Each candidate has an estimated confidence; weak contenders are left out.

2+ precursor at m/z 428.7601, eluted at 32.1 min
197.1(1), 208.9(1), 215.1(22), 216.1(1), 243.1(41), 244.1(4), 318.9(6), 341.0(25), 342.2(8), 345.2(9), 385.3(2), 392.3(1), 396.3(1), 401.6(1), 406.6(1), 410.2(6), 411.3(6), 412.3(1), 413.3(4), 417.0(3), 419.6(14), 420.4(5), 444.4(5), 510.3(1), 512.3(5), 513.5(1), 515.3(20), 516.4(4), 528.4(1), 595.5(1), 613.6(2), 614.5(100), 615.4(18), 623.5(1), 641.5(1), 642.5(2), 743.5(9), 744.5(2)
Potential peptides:
1) IEVAVTPK (0.99)
PTMs: none | Elemental formula: C39H69N9O12 | Calculated monoisotopic mass: 855.5066 Da | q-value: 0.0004 | Order not shown by the fragments: P7-K8
Assigned peaks: 614.5: y6, 243.1: b2, 215.1: a2, 515.3: y5, 615.4: y6 isotope, 419.6: parent-H2O^2, 345.2: y3, 743.5: y7, 342.2: b3, 512.3: b5, 444.4: y4, 516.4: y5 isotope, 413.3: b4, 613.6: b6, 744.5: y7 isotope, 513.5: b5 isotope

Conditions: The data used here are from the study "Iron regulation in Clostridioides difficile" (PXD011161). In terms of species, the sample is from Clostridioides difficile 050-P50-2011. Experimental condition: material: cells (cytoplasmic proteome); genotype: wild type; treatment: high iron; dose: 15 µM iron; time: exponential growth phase; medium: Clostridium difficile minimal medium (CDMM). Enzyme used for proteolysis: trypsin. The fragmentation method was CID, and the measurements were made on LTQ Orbitrap Elite. MS2 resolution: low (0.5 m/z tolerance).